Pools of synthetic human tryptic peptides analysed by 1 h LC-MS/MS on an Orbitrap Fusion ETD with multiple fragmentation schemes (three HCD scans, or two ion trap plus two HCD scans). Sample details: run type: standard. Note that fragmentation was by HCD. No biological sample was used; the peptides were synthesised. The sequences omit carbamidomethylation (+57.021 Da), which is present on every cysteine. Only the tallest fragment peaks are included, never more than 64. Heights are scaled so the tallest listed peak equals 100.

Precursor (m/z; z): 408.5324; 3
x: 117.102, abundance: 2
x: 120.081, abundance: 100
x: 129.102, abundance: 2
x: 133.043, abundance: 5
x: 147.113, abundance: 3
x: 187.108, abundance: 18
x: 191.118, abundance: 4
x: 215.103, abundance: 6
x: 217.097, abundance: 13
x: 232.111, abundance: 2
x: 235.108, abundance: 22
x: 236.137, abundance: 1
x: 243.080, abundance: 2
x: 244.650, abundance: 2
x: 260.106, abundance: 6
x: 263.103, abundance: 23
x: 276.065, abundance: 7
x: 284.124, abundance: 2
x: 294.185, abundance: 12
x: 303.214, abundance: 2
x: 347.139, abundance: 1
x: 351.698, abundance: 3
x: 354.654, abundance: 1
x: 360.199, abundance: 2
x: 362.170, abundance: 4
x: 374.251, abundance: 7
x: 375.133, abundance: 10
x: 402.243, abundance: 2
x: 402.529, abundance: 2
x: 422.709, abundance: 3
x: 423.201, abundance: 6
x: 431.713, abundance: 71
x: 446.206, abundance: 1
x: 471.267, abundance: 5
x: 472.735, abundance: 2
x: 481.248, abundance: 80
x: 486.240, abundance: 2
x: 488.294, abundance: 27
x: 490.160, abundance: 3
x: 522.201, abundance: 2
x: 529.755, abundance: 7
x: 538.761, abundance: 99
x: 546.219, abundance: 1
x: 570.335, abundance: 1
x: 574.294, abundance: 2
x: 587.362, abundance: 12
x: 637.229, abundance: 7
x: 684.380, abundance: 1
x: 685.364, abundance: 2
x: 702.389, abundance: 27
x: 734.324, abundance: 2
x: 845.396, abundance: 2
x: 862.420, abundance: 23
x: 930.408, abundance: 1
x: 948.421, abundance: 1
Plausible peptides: {"FDVCDVNARK": 0.99}
Modifications: only the fixed ones
Formula: C51H82N16O17S
Theoretical neutral mass: 1222.5765 Da
Error: -0.9 ppm
Precursor neutral mass: 1222.575 Da
Peaks accounted for: 147.113 y(1), 303.214 y(2), 374.251 y(3), 488.294 y(4), 244.650 y(4)^2+, 587.362 y(5), 294.185 y(5)^2+, 702.389 y(6), 351.698 y(6)^2+, 862.420 y(7), 431.713 y(7)^2+, 481.248 y(8)^2+, 538.761 y(9)^2+, 263.103 b(2), 362.170 b(3), 522.201 b(4), 637.229 b(5), 129.102 y(1)-H2O, 471.267 y(4)-NH3, 236.137 y(4)-NH3^2+, 570.335 y(5)-NH3, 684.380 y(6)-H2O, 685.364 y(6)-NH3, 845.396 y(7)-NH3, 422.709 y(7)-H2O^2+, 423.201 y(7)-NH3^2+, 472.735 y(8)-NH3^2+, 529.755 y(9)-H2O^2+, 235.108 a(2), 402.529 p-H2O^3+, 187.108 int(DV-CO), 215.103 int(DV), 232.111 int(VC-CO), 260.106 int(VC), 276.065 int(CD), 375.133 int(DVC), 490.160 int(DVCD), 120.081 Imm-F, 133.043 Imm-C(cam)